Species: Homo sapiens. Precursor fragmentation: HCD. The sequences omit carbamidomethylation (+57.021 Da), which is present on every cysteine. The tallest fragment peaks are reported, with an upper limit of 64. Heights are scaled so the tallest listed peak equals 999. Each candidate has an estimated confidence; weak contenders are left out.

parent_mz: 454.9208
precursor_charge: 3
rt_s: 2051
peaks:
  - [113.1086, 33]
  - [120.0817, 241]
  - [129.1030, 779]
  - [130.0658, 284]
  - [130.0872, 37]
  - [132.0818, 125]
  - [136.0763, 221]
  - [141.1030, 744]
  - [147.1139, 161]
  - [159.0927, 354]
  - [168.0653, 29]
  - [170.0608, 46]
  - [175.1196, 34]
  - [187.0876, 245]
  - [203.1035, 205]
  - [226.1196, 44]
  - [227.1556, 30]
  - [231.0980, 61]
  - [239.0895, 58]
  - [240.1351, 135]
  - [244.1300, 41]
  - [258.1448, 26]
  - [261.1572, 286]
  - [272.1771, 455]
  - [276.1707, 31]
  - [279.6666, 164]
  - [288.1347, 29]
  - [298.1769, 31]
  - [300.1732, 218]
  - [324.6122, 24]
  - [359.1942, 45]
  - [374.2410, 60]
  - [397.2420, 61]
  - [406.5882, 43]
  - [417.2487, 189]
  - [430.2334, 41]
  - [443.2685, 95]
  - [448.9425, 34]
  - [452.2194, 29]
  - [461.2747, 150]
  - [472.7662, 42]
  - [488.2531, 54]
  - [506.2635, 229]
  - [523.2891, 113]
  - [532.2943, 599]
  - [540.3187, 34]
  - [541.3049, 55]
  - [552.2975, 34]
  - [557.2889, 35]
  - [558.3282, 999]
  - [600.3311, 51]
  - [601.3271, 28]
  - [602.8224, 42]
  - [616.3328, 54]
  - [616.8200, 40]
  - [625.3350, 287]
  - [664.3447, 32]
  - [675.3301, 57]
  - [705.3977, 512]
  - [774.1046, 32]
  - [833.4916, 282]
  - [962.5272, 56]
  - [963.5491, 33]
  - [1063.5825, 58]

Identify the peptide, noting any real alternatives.
LWTEKFPSLNK - 99%

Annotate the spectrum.
y1 at 147.1139, y2 at 261.1572, y3 at 374.2410, y4 at 461.2747, y5 at 558.3282, y5²⁺ at 279.6666, y6 at 705.3977, y7 at 833.4916, y7²⁺ at 417.2487, y8 at 962.5272, y9 at 1063.5825, y9²⁺ at 532.2943, y10²⁺ at 625.3350, b2 at 300.1732, y1-H2O at 129.1030, y1-NH3 at 130.0872, y2-NH3 at 244.1300, y4-H2O at 443.2685, y5-H2O at 540.3187, y5-NH3 at 541.3049, y8-H2O²⁺ at 472.7662, y9-H2O²⁺ at 523.2891, y10-H2O²⁺ at 616.3328, y10-NH3²⁺ at 616.8200, a2 at 272.1771, internal-TE-CO at 203.1035, internal-TE at 231.0980, internal-EK-H2O at 240.1351, internal-EK at 258.1448, internal-KF at 276.1707, internal-WT at 288.1347, internal-PSL at 298.1769, internal-TEK at 359.1942, internal-TEKF at 506.2635, immonium F at 120.0817, immonium W at 159.0927

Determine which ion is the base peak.
The ion at m/z 558.3282 is y5, corresponding to the last 5 residues (PSLNK), charge 1+.